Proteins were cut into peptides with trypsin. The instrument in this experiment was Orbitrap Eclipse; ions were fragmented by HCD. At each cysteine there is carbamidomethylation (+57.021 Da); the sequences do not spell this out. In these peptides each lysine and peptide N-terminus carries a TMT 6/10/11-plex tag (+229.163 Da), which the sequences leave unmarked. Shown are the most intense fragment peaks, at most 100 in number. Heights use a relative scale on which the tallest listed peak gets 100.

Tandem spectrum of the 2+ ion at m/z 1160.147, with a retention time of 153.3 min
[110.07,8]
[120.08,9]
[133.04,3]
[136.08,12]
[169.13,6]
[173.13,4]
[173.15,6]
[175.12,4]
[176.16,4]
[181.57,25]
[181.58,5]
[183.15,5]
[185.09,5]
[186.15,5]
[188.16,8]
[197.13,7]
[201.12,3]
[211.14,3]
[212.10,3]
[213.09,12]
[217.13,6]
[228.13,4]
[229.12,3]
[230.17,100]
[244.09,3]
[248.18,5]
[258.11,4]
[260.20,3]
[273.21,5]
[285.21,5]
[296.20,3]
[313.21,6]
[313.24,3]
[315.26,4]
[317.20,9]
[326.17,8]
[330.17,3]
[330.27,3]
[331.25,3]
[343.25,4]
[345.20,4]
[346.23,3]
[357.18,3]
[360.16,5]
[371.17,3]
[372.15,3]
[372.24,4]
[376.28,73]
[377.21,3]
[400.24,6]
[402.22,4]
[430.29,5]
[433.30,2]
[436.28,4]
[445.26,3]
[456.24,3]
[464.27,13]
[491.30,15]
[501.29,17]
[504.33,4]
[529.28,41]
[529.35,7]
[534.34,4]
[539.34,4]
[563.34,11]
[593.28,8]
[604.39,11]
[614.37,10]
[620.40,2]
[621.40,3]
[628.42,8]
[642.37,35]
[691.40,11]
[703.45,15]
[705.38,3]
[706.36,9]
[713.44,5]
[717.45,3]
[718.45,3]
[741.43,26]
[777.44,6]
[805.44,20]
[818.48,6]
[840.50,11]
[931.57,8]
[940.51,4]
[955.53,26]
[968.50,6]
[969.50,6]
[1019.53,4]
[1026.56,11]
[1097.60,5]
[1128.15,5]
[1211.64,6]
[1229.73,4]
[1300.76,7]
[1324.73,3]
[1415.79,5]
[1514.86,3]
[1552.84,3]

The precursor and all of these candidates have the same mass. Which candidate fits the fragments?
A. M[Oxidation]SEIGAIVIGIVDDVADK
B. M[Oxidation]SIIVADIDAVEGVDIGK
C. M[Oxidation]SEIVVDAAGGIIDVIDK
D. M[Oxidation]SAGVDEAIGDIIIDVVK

C, namely M[Oxidation]SEIVVDAAGGIIDVIDK. Tally of matched b and y ions: 5 for A, 3 for B, 15 for C and 2 for D.

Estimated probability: 99%
Peak labels:
228.13  internal GGI
230.17  intact tag
258.11  internal DAA
330.17  internal SEI
357.18  internal VDAA
376.28  y(1)+
377.21  b(1)+
400.24  b(2)-CH4SO+
491.30  y(2)+
529.28  b(3)-CH4SO+
593.28  b(3)+
604.39  y(3)+
642.37  b(4)-CH4SO+
703.45  y(4)+
706.36  b(4)+
741.43  b(5)-CH4SO+
805.44  b(5)+
818.48  y(5)+
840.50  b(6)-CH4SO+
931.57  y(6)+
955.53  b(7)-CH4SO+
1019.53  b(7)+
1026.56  b(8)-CH4SO+
1097.60  b(9)-CH4SO+
1128.15  parent-CH4SO++
1211.64  b(11)-CH4SO+
1229.73  y(10)+
1300.76  y(11)+
1324.73  b(12)-CH4SO+
1415.79  y(12)+
1514.86  y(13)+
1552.84  b(14)-CH4SO+